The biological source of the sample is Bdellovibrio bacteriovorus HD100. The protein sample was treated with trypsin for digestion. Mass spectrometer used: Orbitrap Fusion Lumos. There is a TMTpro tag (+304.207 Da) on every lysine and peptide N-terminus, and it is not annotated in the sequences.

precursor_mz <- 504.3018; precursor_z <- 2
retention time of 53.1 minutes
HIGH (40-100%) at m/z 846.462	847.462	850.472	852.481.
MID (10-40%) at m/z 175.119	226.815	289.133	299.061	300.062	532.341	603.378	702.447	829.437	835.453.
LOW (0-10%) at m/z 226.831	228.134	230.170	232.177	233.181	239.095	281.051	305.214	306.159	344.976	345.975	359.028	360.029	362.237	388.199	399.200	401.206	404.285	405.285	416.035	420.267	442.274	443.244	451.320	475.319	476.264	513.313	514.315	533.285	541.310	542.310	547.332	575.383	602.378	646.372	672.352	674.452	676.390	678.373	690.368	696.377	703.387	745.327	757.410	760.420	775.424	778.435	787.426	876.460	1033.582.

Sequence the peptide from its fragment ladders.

A neutral mass of 1006.589 Da follows from the precursor at m/z 504.3018 with charge 2+.

The y series goes from the C-terminus, and its starting value is water plus a proton (19.018):
y1 175.119: +156.101 = R
y2 306.159: +131.040 = M
y4 476.264: +170.105 = a gap that could be A + V, or G + L/I
y5 533.285: +57.021 = G
y6 646.372: +113.087 = L/I
Remaining mass between the last y ion and MH+: 361.22 = G with the terminal +304.21

b ions read from the N-terminal end; the starting point is a proton (1.007):
b1 362.237: +361.230 = G with the terminal +304.21
b2 475.319: +113.082 = L/I
b3 532.341: +57.022 = G
b4 603.378: +71.037 = A
b5 702.447: +99.069 = V
How far from the last b ion to MH+ minus water? 287.14 = a gap that could be M + R, or T + W

We match the spectrum to GLGAVMR, calculated mass 1006.592 Da. The masses do not tell L from I, so that choice is not read from the ladders.

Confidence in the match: very high, 99%
Peaks accounted for: {"175.119": "y1", "306.159": "y2", "476.264": "y4", "533.285": "y5", "646.372": "y6", "362.237": "b1", "475.319": "b2", "532.341": "b3", "603.378": "b4", "702.447": "b5", "289.133": "y2-NH3", "388.199": "y3-NH3", "575.383": "a4", "674.452": "a5", "228.134": "int. GAV", "305.214": "tag ion"}